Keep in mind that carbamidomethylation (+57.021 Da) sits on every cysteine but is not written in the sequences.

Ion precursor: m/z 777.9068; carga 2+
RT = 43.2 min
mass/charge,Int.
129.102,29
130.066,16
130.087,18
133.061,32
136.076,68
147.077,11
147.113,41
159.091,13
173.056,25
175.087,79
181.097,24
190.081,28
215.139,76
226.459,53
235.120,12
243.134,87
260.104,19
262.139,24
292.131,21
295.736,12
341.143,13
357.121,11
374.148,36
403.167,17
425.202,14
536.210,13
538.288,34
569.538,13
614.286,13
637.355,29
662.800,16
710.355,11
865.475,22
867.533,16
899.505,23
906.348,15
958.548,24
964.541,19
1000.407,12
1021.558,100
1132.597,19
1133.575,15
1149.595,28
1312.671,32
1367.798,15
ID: IEYQGVEVVLYDK
Match probability: 99%
PTMs: none | Monoisotopic mass: 1553.7977 Da | Error: +0.8 ppm | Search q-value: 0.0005 | Stretches of unproven order: I1-E2, Y3-Q4, E7-V8
Fragment assignments: {"y9": 1021.558, "b2": 243.134, "a2": 215.139, "Y immonium": 136.076, "y1": 147.113, "y4": 538.288, "y11": 1312.671, "y1-H2O": 129.102, "y5": 637.355, "y2": 262.139, "y7": 865.475, "internal YQ": 292.131, "y8": 964.541, "y10-NH3": 1132.597, "y1-NH3": 130.087, "y3": 425.202}

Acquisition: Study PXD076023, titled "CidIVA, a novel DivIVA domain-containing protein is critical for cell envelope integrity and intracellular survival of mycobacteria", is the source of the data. The study examines the function of DivIVA-domain proteins of Mycobacterium smegmatis, here the interaction partners of Msm5083 in lipid biogenesis. Anti-FLAG immunoprecipitates from a strain expressing 3XFLAG-tagged Msm5083 and from a control strain carrying the empty 3XFLAG vector, both grown 12 h, were compared in four biological replicates each. Sample details: organism: Mycobacterium smegmatis; material: cell lysate immunoprecipitate; treatment: anti-FLAG pull-down; time: 12 h growth. Proteins were digested with trypsin. Fragmentation by HCD; spectra measured on orbitrap.